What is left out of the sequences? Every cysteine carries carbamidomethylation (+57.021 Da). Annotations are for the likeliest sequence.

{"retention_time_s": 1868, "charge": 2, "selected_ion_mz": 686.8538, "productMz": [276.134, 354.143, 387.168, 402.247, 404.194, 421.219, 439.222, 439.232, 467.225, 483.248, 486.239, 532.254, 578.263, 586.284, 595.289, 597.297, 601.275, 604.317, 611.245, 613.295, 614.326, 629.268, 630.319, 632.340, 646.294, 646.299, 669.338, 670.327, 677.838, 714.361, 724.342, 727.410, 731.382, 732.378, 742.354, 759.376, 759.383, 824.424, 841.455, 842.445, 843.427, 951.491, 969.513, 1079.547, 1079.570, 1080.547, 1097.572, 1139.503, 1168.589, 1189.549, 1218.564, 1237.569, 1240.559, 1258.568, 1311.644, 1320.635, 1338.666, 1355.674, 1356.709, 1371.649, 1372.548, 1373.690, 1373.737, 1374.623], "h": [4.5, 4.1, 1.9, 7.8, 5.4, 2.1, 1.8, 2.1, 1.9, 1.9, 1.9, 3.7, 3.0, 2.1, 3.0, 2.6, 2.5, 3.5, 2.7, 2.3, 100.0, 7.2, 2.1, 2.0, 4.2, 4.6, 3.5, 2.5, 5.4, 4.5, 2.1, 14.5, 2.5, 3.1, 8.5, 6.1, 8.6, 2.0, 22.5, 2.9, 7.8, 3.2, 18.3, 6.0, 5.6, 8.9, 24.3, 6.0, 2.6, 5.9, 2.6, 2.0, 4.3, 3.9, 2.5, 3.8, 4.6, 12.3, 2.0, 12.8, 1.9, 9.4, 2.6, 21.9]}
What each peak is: 402.247 -> y3 +LNR, 614.326 -> y5 +PD, 727.410 -> y6 +I, 841.455 -> y7 +N, 969.513 -> y8 +Q, 1097.572 -> y9 +Q, 276.134 -> b2 +FQ, 404.194 -> b3 +Q, 532.254 -> b4 +Q, 646.294 -> b5 +N, 759.376 -> b6 +I, 597.297 -> y5-NH3, 824.424 -> y7-NH3, 1079.570 -> y9-H2O, 1080.547 -> y9-NH3, 604.317 -> y10-H2O++, 387.168 -> b3-NH3, 629.268 -> b5-NH3, 742.354 -> b6-NH3, 731.382 -> a6
ID: FQQQNIPDLNR
Match confidence: 99%
Other contenders: none
Precursor error: +2.6 ppm | Cleavages seen: 6 of 10 | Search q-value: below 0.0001 | From protein: Secretion system C-terminal sorting domain-containing protein (D1632_10725, A0A3M7LDD8) | Organism: Chryseobacterium nematophagum | Measured neutral mass: 1371.693 Da

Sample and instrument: Organism(s): Chryseobacterium nematophagum. Digestion: trypsin. The mass spectrometer used for acquisition was timsTOF HT.